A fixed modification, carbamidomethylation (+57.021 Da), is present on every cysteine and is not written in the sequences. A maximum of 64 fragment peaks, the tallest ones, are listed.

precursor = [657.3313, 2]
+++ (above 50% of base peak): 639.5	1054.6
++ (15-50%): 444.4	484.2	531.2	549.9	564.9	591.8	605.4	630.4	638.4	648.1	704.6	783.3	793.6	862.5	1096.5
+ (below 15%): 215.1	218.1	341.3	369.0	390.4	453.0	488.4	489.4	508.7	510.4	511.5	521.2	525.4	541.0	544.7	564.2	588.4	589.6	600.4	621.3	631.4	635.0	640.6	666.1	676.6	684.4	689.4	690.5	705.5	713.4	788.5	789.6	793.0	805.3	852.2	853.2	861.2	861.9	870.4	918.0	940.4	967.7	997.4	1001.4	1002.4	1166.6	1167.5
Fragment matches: 218.1: y2, 444.4: y4, 531.2: y5, 630.4: y6, 793.6: y7, 940.4: y8, 997.4: y9, 1054.6: y10, 591.8: y11++, 521.2: b5, 684.4: b6, 783.3: b7, 870.4: b8, 967.7: b9, 1096.5: b10, 1167.5: b11, 648.1: precursor-H2O++, 631.4: y6 isotope
Call: MKGGFYVSPEAK
Confidence: firm
Mods: none
Precursor mass error: -0.4 ppm
Bond coverage: 11 of 11
Measured neutral mass: 1312.648 Da

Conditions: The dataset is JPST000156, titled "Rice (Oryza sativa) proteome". The analysed material came from Oryza sativa. Sample details: material: undifferentiated cultured cells; extract: tryptic digest. Protein cleavage by trypsin. The experiment used LTQ Orbitrap as its mass spectrometer. Fragments were measured at unit resolution, so match them within 0.5 m/z.